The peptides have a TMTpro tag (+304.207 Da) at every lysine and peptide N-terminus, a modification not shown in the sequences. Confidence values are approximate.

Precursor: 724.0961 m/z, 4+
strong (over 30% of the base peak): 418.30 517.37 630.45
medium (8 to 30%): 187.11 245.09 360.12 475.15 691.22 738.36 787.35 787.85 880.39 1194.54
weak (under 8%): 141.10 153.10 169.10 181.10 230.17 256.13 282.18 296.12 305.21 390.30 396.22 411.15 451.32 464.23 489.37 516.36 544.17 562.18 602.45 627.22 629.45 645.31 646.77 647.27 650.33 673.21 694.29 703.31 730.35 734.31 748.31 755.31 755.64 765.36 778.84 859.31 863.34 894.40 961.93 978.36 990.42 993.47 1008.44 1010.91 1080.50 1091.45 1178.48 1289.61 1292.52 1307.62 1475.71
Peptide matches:
1. LVLPM(ox)DDSEPALNSLDDTRHS(ph)PA (0.98)
Calculated monoisotopic mass: 2892.3537 Da
Mass error: +0.5 ppm
Cleavages seen: 13 of 22
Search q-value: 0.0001
Precursor neutral mass: 2892.355 Da
Residues the ladder does not order: P4-E9, P10-A11, R19-S21, P22-A23
Fragment matches:
ion	m/z
y2 +PA	187.11
y5 +RHS(ph)	647.27
y6 +T	748.31
y7 +D	863.34
y8 +D	978.36
y9 +L	1091.45
y10 +S	1178.48
y11 +N	1292.52
y11^2	646.77
y12^2 +L	703.31
y14^2 +PA	787.35
y20^3	755.31
b1 +L	418.30
b2 +V	517.37
b3 +L	630.45
y2-18	169.10
y3-98	256.13
y6-98	650.33
y7-98	765.36
y8-98	880.39
y9-98	993.47
y10-98	1080.50
y11-98	1194.54
y12-98	1307.62
y14-98	1475.71
y14-98^2	738.36
y14-17^2	778.84
a1	390.30
a2	489.37
a3	602.45
int. PM(ox)	245.09
int. PAL	282.18
int. PM(ox)D	360.12
int. PALN	396.22
int. PM(ox)DD	475.15
int. PM(ox)DDS	562.18
int. PM(ox)DDSE	691.22
whole tag	305.21
y20^3+i	755.64
y14^2+i	787.85

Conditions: Conditions of this sample: fraction: 1. The digesting enzyme was trypsin. Fragmented using HCD.